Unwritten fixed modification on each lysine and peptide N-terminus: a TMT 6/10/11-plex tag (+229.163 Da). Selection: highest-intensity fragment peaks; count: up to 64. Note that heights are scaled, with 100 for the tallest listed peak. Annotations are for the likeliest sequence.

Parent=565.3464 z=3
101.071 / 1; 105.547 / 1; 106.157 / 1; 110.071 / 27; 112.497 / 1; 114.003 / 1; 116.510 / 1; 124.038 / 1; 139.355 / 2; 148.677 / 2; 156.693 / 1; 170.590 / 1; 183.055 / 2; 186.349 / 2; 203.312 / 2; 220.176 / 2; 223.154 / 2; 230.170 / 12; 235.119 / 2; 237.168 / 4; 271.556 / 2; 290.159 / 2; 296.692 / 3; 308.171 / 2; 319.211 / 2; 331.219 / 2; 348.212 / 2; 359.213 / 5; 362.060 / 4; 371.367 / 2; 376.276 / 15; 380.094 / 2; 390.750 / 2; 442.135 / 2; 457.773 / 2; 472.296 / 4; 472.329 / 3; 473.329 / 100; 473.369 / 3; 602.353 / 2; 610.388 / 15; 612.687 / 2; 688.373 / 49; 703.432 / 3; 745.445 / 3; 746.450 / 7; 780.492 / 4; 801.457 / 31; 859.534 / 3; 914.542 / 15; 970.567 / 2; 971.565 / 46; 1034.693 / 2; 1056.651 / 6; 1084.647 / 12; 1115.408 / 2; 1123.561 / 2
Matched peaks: 376.276 = y(1) +K, 473.329 = y(2) +P, 237.168 = y(2)++, 610.388 = y(3) +H, 780.492 = y(5) +GL, 390.750 = y(5)++, 359.213 = b(1) +E, 472.296 = b(2) +L, 688.373 = b(4) +TD, 801.457 = b(5) +L, 914.542 = b(6) +L, 971.565 = b(7) +G, 1084.647 = b(8) +L, 602.353 = b(9)-H2O++, 331.219 = a(1), 1056.651 = a(8), 235.119 = int. HP, 308.171 = int. GLH, 110.071 = immonium H, 230.170 = intact tag
Likeliest peptide: ELTDLLGLHPK
ID confidence: 99%
Competing matches: n/a
Formula: C72[13C]8H134N16[15N]2O21
Calculated monoisotopic mass: 1693.0180 Da
Intensity explained: 82%
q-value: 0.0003
Precursor neutral mass: 1693.017 Da
Residues the ladder does not order: T3-D4

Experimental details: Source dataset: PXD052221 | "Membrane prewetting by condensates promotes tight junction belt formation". Species: Canis lupus familiaris. The sample: strain: MDCK-II. Digestion protease: trypsin. Instrument: Orbitrap Fusion Lumos.